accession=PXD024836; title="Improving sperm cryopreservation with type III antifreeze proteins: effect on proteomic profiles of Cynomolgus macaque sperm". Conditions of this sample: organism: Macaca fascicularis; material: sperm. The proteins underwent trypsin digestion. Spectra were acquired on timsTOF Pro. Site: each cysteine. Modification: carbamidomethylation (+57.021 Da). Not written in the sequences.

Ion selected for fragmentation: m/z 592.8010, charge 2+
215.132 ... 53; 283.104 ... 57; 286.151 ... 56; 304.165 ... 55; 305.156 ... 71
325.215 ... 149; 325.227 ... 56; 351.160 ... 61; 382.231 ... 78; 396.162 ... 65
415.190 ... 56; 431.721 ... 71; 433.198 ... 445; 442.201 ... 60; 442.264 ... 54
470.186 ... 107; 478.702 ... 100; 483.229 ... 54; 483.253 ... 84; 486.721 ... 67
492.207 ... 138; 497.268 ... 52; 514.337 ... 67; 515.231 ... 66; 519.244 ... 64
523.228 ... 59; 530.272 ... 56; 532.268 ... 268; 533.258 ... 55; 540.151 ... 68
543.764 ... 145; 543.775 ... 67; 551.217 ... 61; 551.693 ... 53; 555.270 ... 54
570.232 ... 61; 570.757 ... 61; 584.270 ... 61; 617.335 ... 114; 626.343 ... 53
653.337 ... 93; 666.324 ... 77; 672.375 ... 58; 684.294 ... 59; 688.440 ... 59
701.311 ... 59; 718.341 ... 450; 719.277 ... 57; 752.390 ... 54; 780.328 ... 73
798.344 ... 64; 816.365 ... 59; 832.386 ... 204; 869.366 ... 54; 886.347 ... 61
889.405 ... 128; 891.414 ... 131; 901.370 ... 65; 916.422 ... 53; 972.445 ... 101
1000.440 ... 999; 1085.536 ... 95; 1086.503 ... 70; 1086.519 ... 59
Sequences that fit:
1. VLT(-h2o)GNWVEER - 90%
Elemental formula: C53H81N15O16
Calculated monoisotopic mass: 1183.5986 Da
Precursor neutral mass: 1183.587 Da
Order not fixed by the main ion series: E9-R10
Assigned peaks: 286.151: y2-H2O; 304.165: y2; 351.160: y5-NH3++; 415.190: y3-H2O; 433.198: y3; 486.721: y8++; 515.231: y4-NH3; 532.268: y4; 653.337: b6; 701.311: y5-NH3; 718.341: y5; 752.390: b7; 832.386: y6; 889.405: y7; 972.445: y8; 1085.536: y9